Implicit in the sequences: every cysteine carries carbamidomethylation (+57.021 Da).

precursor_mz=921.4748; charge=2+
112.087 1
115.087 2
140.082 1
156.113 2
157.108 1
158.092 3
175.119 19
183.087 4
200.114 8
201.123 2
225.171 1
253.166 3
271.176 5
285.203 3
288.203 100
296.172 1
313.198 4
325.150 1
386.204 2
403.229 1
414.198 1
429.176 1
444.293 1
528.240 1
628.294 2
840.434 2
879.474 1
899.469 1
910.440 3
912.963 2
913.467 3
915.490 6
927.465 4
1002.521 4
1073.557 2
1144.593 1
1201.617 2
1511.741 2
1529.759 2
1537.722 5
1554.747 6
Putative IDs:
#1 (carb)-RLPSGSGAASPTGSAVDIR 99%
PTMs: carbamylation on the N-terminus; Theoretical neutral mass: 1840.9391 Da; Mass error: -2.2 ppm; Protein's organism: Homo sapiens; Neutral mass: 1840.935 Da; Residues the ladder does not order: P3-S6, P11-V16
What each peak is: {"112.087": "immonium R-NH3", "157.108": "y1-H2O", "158.092": "y1-NH3", "175.119": "y1", "200.114": "b1", "271.176": "y2-NH3", "285.203": "a2", "288.203": "y2", "296.172": "b2-NH3", "313.198": "b2", "386.204": "y3-NH3", "403.229": "y3", "414.198": "PTGSA internal", "840.434": "b9", "899.469": "a10", "910.440": "b10-NH3", "912.963": "p-NH3^2+", "913.467": "p-NH3^2+ isotope", "915.490": "y9", "927.465": "b10", "1002.521": "y10", "1073.557": "y11", "1144.593": "y12", "1201.617": "y13", "1511.741": "y17-H2O", "1529.759": "y17", "1537.722": "b17-NH3", "1554.747": "b17"}

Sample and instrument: This sample is of Homo sapiens origin. Experimental condition: clinical group: histologically normal; time: adult; material: monocytes; extract: basic reversed-phase peptide fractionation; method: basic reversed-phase fractionation, LTQ Orbitrap Velos; fraction: 15. Which fragmentation method? HCD.